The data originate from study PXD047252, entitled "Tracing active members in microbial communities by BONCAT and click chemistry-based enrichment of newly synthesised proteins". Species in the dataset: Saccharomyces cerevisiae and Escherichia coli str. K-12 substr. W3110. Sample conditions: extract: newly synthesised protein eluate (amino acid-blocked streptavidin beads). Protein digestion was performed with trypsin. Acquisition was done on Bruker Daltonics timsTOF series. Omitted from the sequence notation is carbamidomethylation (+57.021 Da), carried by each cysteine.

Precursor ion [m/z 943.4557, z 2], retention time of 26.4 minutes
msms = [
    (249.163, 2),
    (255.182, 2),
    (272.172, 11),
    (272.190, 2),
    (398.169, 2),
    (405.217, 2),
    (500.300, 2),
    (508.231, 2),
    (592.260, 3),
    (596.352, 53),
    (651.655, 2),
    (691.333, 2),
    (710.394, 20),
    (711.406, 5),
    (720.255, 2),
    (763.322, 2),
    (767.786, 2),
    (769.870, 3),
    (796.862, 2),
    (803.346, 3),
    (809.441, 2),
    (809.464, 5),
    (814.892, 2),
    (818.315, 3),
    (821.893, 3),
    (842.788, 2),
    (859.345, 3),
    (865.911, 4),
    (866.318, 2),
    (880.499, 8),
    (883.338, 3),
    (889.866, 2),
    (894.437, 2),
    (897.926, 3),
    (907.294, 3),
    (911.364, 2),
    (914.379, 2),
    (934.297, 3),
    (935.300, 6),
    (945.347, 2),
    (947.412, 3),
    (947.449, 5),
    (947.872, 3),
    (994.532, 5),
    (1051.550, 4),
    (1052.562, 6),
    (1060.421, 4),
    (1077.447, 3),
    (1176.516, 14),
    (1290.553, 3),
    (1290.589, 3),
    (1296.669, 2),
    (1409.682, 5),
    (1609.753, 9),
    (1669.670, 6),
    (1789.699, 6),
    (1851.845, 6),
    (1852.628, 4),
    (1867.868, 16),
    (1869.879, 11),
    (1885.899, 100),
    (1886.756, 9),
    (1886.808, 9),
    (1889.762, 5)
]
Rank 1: YIAEDNEGNAVNPNLPR
Assignment confidence: near certain, 99%
PTMs: none
Calculated mass: 1884.8966 Da
Explained intensity: 59%
Protein match: Hydroxamate siderophore receptor FhuE (fhuE, P16869)
Position in protein: 613-629
Residues whose order the peaks leave open: Y1-I2, N6-G8, P13-L15, P16-R17
Assignments: [(272.17, "y2"), (596.35, "y5"), (710.39, "y6"), (809.46, "y7"), (880.50, "y8"), (994.53, "y9"), (1409.68, "y13"), (769.87, "y14 2+"), (1609.75, "y15"), (592.26, "b5"), (1077.45, "b10"), (1176.52, "b11"), (1290.55, "b12"), (796.86, "y15-NH3 2+"), (818.32, "b7-NH3"), (1060.42, "b10-NH3"), (249.16, "a2"), (1885.90, "parent")]